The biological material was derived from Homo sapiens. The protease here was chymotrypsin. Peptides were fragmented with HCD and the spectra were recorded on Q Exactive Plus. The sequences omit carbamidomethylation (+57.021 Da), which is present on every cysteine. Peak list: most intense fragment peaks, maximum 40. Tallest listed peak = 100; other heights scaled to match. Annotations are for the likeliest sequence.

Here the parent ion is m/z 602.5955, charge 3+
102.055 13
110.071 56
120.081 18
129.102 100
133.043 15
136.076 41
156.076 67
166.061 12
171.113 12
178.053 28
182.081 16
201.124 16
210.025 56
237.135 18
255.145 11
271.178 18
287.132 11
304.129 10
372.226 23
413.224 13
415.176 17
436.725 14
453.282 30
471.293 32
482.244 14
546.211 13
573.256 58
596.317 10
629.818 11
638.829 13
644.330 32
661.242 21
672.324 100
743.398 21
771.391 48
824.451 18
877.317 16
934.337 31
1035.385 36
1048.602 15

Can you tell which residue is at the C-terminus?
Histidine, symbol H.

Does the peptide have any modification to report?
No, none to report.

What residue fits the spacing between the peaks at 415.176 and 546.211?
Difference 131.035, in line with methionine (M) (residue mass 131.040).

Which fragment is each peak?
b6 at 672.324, y1 at 156.076, b5 at 573.256, imm. H at 110.071, b7 at 771.391, y9 at 1035.385, a6 at 644.330, y8 at 934.337, y5 at 661.242, a7 at 743.398, y2-H2O at 237.135, y3 at 415.176, internal VT at 201.124, y7 at 877.317, imm. C(cam) at 133.043, b8^2 at 436.725, imm. E at 102.055, y4 at 546.211, b4 at 413.224, b5^2 at 287.132, y2 at 255.145

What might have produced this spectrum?
RQGACVVTGSEDMCVH - 99%